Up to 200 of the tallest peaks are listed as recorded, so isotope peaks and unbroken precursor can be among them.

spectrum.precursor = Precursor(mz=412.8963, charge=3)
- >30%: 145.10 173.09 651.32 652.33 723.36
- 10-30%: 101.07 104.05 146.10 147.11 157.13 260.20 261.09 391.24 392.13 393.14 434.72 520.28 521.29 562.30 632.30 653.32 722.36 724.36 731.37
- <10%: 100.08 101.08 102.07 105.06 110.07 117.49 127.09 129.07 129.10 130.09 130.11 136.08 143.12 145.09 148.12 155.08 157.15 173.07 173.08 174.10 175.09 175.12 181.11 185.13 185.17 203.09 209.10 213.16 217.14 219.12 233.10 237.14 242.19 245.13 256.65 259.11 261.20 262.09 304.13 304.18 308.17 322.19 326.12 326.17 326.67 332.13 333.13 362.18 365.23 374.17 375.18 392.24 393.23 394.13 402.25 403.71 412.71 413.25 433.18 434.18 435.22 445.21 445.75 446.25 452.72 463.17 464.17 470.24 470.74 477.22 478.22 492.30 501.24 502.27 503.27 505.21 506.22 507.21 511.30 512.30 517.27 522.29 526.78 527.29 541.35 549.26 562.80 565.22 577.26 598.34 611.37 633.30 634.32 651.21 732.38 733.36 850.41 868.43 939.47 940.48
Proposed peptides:
1. LAIAHVDDAGVR, near certain
Modifications: none; Molecular formula: C53H89N17O17; Theoretical neutral mass: 1235.6622 Da; Share of listed intensity explained: 17%; Bonds covered: 9 of 11; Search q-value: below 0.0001; From protein: AMP-binding protein (DVU_2250, Q729U8); Protein's organism: Nitratidesulfovibrio vulgaris; Precursor neutral mass: 1235.667 Da
Peak identities: 434.72 -> y8++, 731.37 -> y7+, 632.30 -> y6+, 157.13 -> a2+, 562.30 -> y11++, 470.24 -> y9++, 110.07 -> H immonium, 402.25 -> y4+, 435.22 -> y8++ isotope, 185.13 -> b2+, 526.78 -> y10++, 868.43 -> y8+, 939.47 -> y9+, 562.80 -> y11++ isotope, 732.38 -> y7+ isotope, 470.74 -> y9++ isotope, 517.27 -> y5+, 175.12 -> y1+, 633.30 -> y6+ isotope, 940.48 -> y9+ isotope, 850.41 -> y8-H2O+

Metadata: Species in the dataset: Nitratidesulfovibrio vulgaris str. Hildenborough and Methanococcus maripaludis S2. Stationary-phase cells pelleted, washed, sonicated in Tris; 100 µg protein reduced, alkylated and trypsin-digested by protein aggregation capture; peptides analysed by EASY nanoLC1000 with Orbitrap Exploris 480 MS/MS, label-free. Experimental condition: material: whole cells; medium: CCMA medium, anaerobic, 37 °C; time: stationary phase. The proteins were cleaved with trypsin. Spectra were recorded on Orbitrap Exploris 480 using HCD fragmentation.